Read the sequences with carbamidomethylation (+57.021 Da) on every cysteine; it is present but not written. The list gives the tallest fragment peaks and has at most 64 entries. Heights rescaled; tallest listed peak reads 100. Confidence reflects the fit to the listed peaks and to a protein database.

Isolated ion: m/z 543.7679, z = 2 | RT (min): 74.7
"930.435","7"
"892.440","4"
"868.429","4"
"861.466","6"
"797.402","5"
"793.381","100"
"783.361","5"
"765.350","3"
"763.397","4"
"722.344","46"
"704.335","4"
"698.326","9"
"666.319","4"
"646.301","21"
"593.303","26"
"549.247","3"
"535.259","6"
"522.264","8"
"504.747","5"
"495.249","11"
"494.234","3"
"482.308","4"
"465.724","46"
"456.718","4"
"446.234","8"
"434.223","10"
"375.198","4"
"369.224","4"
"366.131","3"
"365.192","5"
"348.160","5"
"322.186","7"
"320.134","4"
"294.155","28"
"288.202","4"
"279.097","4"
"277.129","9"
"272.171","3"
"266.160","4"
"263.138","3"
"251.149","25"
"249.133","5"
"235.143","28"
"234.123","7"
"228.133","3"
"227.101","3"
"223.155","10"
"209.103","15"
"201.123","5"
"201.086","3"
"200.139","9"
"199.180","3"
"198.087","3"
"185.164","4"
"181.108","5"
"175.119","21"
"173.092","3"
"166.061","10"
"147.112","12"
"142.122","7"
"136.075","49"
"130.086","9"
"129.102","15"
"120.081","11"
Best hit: (carb)-LHAEFAAER, probability 99%
Modified residues: carbamylation on the N-terminus
Molecular formula: C47H71N15O15
Precursor error: -3.8 ppm
Intensity explained: 51%
Cleavages seen: 7 of 8
Protein: dCTP pyrophosphatase 1 (DCTPP1, Q9H773)
Position in protein: 37-45
Organism: Homo sapiens
Ion assignments: {"immonium F": 120.08, "a1": 129.10, "AE-CO internal": 173.09, "y1": 175.12, "HA-CO internal": 181.11, "AE internal": 201.09, "HA internal": 209.10, "a2": 266.16, "b2": 294.16, "b3": 365.19, "y3": 375.20, "y4": 446.23, "y8 2+": 465.72, "b4": 494.23, "p-NH3 2+": 535.26, "y5": 593.30, "y6-H2O": 704.34, "y6": 722.34, "y7": 793.38, "y8": 930.44}

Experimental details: Material from Homo sapiens was analysed. Sample details: run type: fraction series; strain: HEK293; material: cells; dose: 250 µg peptide; fraction: 03. The digestion used trypsin. Fragmentation type: HCD.